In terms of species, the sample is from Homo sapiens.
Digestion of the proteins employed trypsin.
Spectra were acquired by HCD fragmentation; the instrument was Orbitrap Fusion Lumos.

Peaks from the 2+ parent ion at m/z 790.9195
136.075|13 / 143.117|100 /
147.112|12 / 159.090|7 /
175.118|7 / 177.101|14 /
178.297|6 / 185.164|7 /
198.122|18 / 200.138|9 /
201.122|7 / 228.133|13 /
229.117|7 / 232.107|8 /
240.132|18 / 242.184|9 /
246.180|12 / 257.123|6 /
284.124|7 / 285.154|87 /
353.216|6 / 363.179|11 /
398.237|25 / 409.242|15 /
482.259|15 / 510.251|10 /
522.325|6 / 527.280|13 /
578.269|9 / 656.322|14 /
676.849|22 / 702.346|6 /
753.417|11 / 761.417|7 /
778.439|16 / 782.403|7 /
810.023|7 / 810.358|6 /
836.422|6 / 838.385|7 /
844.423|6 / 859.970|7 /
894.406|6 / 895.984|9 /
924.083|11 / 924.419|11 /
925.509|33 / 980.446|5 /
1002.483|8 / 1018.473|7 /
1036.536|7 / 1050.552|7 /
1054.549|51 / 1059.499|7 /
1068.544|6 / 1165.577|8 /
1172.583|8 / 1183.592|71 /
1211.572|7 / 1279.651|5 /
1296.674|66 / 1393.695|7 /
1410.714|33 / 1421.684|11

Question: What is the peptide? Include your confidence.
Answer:
- [Carbamidomethyl]-LNLEEFQQLYVK | highly likely

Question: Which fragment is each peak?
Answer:
136.08  Imm-Y
143.12  a1
147.11  y1
200.14  int(NL-28)
228.13  int(NL)
246.18  y2
257.12  int(QQ)
285.15  b2
398.24  b3
409.24  y3
510.25  b4-17
522.33  y4
527.28  b4
656.32  b5
761.42  y6-17
778.44  y6
782.40  p-17(2+)
925.51  y7
1036.54  y8-18
1054.55  y8
1059.50  b8
1165.58  y9-18
1172.58  b9
1183.59  y9
1279.65  y10-17
1296.67  y10
1393.70  y11-17
1410.71  y11

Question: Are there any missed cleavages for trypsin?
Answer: Zero.

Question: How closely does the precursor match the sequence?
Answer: Calculation gives m/z 790.9196, hence an error of -0.1 ppm.

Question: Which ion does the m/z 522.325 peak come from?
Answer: The signal at m/z 522.325 corresponds to y4, namely the last 4 residues (LYVK), charge 1+.

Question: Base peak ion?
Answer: The peak at m/z 143.117 belongs to a1, i.e. the first residue (L), charge 1+, minus CO.